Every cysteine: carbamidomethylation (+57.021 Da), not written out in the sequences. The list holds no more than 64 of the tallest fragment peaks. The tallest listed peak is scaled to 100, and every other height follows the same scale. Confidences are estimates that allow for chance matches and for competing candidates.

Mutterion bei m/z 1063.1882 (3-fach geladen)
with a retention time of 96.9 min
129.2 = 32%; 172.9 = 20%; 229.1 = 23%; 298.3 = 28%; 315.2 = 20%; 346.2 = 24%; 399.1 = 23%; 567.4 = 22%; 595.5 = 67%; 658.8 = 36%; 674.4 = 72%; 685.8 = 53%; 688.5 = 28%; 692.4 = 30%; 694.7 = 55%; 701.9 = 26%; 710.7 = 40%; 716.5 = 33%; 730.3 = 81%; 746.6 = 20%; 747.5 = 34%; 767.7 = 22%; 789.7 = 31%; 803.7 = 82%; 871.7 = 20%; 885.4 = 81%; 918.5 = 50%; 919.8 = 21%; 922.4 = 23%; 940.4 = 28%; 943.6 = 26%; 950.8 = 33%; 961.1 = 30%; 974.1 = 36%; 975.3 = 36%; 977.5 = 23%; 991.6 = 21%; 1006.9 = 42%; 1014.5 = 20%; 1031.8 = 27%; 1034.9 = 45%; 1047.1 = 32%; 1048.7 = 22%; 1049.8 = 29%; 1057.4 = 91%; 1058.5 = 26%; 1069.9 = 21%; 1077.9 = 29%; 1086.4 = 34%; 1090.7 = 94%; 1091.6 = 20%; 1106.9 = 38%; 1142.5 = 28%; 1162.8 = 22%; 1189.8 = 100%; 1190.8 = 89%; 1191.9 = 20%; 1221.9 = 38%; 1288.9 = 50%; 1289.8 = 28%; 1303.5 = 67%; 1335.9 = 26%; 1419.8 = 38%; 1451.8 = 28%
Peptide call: GLVEGKYDDLPEAAFYMVGTIEDAQEKAK
Confidence: 99%
Other contenders: none in contention
Monoisotopic mass: 3186.5431 Da; Protein match: ATP synthase subunit beta (atpD, A0A1S1P256)
Fragment assignments: y3 = 346.2 | y6 = 674.4 | y7 = 789.7 | y8 = 918.5 | y9 = 1031.8 | y11 = 1189.8 | y12 = 1288.9 | y13 = 1419.8 | y13²⁺ = 710.7 | y19²⁺ = 1049.8 | y27³⁺ = 1006.9 | b4 = 399.1 | b7 = 747.5 | b9 = 977.5 | b10 = 1090.7 | b13²⁺ = 694.7 | b14²⁺ = 730.3 | b15²⁺ = 803.7 | b16²⁺ = 885.4 | b17²⁺ = 950.8 | y1-H2O = 129.2 | p-H2O³⁺ = 1057.4 | b10 iso1 = 1091.6 | y11 iso1 = 1190.8 | y12 iso1 = 1289.8

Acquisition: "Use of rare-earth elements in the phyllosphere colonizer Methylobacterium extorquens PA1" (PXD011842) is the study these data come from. Biological source: Methylorubrum extorquens PA1. Sample details: strain: PA1; material: bacterial cells. Proteins were proteolysed with trypsin. Tandem mass spectra were obtained on Orbitrap Fusion by means of HCD fragmentation. Fragments were measured at unit resolution, so match them within 0.5 m/z.